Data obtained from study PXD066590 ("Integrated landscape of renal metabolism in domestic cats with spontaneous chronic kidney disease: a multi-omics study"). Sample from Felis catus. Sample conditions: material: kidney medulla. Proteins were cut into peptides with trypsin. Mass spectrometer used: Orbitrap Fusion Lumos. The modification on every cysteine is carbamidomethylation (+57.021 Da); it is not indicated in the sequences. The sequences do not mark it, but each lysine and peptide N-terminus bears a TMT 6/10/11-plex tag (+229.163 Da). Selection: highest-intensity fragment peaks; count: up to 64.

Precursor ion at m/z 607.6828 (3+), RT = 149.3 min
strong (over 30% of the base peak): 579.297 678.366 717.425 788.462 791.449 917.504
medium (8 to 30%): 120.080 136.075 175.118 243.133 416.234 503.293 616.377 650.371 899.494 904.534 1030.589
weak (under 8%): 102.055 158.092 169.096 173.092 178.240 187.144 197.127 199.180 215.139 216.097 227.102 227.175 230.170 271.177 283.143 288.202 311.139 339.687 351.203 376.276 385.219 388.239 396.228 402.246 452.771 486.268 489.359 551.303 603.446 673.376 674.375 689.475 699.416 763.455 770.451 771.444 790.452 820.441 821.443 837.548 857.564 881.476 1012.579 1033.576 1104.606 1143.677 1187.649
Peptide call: GEYVLLEATLTNLR [high, 99%]
Formula: C79[13C]4H138N19[15N]O25; Calculated mass: 1820.0247 Da; Cleavages seen: 12 of 13; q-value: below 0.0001; From protein: Sushi domain containing 2 (SUSD2, A0ABI7ZJR8); Location: 470-483; Stretches of unproven order: G1-E2
Explained peaks:
ion	m/z
y1	175.118
y2	288.202
y3	402.246
y4	503.293
y5	616.377
y6	717.425
y7	788.462
y8	917.504
y9	1030.589
y10	1143.677
b2	416.234
b3	579.297
b4	678.366
b5	791.449
b6	904.534
b7	1033.576
b8	1104.606
y1-17	158.092
y2-17	271.177
y3-17	385.219
y4-17	486.268
y6-18	699.416
y7-18	770.451
y8-18	899.494
y9-18	1012.579
b9-18	1187.649
a2	388.239
a3	551.303
a4	650.371
a5	763.455
int. AT	173.092
int. TL-28	187.144
int. TL-18	197.127
int. LL-28	199.180
int. TL	215.139
int. TN	216.097
int. LL	227.175
int. LE	243.133
Imm-E	102.055
Imm-Y	136.075
whole tag	230.170